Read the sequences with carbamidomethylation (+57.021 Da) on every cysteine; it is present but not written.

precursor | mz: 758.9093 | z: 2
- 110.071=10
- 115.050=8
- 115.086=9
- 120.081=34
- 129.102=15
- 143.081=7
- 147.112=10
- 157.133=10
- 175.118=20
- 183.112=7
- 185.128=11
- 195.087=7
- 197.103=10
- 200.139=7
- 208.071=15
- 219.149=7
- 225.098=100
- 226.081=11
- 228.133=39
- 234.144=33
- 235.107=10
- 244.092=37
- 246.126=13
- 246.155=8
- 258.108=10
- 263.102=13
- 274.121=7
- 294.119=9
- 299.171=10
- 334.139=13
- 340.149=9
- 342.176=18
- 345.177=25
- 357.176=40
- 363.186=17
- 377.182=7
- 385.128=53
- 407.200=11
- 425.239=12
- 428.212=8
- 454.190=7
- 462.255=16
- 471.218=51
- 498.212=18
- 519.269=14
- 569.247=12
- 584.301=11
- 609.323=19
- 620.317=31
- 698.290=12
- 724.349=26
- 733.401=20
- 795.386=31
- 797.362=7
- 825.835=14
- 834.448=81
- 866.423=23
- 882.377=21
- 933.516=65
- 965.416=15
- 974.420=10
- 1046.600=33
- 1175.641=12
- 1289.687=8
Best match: [+43.0058]-LALADGVTMQVTVR - speculative
Observed mass: 1515.804 Da
Interpreted peaks: 129.102 a1 | 175.118 y1 | 200.139 a2 | 228.133 b2 | 244.092 internal ADG | 357.176 internal LADG | 584.301 b6 | 733.401 y6 | 834.448 y7 | 933.516 y8 | 1289.687 y12

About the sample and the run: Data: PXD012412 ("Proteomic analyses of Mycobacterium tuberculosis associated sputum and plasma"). The study covers Mycobacterium tuberculosis and Homo sapiens. Recorded for this sample: extract: FASP tryptic digest. The protease used was trypsin. The mass spectrometer used was Q Exactive, with HCD as the fragmentation method.